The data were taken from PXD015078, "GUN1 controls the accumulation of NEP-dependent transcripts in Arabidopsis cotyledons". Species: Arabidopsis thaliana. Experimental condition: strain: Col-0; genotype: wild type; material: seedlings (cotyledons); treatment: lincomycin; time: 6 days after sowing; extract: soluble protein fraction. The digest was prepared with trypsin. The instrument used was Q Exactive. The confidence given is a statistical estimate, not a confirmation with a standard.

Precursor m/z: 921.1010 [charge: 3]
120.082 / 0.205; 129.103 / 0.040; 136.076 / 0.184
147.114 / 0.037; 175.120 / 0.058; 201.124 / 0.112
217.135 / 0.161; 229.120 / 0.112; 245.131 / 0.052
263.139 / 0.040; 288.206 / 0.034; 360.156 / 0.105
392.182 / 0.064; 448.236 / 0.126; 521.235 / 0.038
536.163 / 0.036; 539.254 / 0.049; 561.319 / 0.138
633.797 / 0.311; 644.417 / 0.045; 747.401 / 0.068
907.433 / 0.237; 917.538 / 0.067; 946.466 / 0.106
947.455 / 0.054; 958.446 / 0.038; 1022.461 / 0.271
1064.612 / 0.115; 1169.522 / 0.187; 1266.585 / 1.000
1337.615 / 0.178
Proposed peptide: EVYFLQNSEGSGLAPFDC[Carbamidomethyl]WLC[Carbamidomethyl]LR (prob. 0.99)
Modified residues: carbamidomethylation on C18 and carbamidomethylation on C21; Elemental formula: C124H181N31O37S2; Explained intensity: 87%; Cleavages seen: 13 of 22; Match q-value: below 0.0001; Neutral mass: 2760.281 Da; Order taken from the database: E1-V2, L5-L13
Labelled peaks: y9 (1266.585) | y9^2+ (633.797) | y7 (1022.461) | y6 (907.433) | F immonium (120.082) | y8 (1169.522) | Y immonium (136.076) | y10 (1337.615) | int PF-CO (217.135) | y4 (561.319) | y3 (448.236) | b2 (229.120) | a2 (201.124) | int PFD (360.156) | y5 (747.401) | b3 (392.182) | y1 (175.120) | int PF (245.131) | b4 (539.254) | int VY (263.139) | y2 (288.206)